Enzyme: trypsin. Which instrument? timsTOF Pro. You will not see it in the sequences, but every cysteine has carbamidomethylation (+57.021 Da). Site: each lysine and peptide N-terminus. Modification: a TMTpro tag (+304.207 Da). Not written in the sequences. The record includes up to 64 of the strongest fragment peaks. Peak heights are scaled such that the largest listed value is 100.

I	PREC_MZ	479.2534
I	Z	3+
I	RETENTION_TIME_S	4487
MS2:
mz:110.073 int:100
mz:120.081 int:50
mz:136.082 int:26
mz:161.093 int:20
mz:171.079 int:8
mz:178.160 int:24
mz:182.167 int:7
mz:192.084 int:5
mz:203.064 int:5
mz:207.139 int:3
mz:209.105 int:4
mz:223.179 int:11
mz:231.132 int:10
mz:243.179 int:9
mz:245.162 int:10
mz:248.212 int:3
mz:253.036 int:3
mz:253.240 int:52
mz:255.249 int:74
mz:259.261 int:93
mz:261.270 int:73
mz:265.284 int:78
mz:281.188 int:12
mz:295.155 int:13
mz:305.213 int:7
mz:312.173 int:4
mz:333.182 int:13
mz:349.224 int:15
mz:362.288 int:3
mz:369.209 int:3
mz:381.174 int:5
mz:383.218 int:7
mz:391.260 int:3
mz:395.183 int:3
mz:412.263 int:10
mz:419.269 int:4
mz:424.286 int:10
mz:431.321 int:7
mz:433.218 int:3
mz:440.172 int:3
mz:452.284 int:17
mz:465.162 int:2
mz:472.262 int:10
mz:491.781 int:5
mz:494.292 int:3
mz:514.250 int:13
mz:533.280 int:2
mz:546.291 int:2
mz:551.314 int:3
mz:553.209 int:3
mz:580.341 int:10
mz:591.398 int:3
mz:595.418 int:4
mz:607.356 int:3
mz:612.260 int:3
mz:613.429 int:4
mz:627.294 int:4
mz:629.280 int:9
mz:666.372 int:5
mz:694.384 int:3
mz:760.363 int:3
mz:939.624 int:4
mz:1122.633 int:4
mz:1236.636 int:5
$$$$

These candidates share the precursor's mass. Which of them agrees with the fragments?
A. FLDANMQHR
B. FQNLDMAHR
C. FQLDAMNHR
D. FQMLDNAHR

The answer is B. Tally of matched b and y ions: 2 for A, 7 for B, 3 for C and 4 for D.

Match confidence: 0.99
Marked peaks: 110.07 = immonium H, 120.08 = immonium F, 452.28 = b1, 514.25 = y4, 295.16 = y2-NH3, 580.34 = b2, 424.29 = a1, 629.28 = y5, 305.21 = whole tag, 383.22 = y3, 312.17 = y2, 612.26 = y5-NH3, 694.38 = b3